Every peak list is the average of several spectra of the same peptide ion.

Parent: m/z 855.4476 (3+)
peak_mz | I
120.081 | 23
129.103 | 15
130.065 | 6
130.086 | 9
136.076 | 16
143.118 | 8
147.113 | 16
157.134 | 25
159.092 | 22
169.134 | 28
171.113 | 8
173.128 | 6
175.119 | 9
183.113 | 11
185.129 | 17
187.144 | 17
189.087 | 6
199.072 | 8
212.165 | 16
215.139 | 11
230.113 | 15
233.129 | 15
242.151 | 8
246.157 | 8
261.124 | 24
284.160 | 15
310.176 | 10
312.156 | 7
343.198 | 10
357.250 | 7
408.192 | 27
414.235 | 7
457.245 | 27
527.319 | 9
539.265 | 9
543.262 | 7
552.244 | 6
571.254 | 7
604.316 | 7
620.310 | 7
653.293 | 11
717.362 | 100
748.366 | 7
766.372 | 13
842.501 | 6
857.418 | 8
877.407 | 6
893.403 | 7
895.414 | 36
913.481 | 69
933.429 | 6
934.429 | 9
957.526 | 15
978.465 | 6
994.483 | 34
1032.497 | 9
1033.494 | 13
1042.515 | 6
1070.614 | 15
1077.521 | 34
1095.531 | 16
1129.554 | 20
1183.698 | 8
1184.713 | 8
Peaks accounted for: 147.113 [y1+], 310.176 [y2+], 457.245 [y3+], 620.310 [y4+], 717.362 [y5+], 913.481 [y7+], 1042.515 [y8+], 1129.554 [y9+], 527.319 [b5+], 129.103 [y1-H2O+], 130.086 [y1-NH3+], 408.192 [int. PYF], 571.254 [int. PYFY], 604.316 [int. PVPYF], 120.081 [imm(F)], 136.076 [imm(Y)]
Proposed peptide: VKAIDDHTLEVTLSEPVPYFYK
Match probability: 90%
Other contenders: none
Calculated mass: 2563.3210 Da
Bond coverage: 9 of 21
Source protein: Periplasmic oligopeptide-binding protein OppA (oppA, P23843)
Protein's organism: Escherichia coli

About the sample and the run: Sample source (organism): Escherichia coli. Ion dissociation was performed by HCD.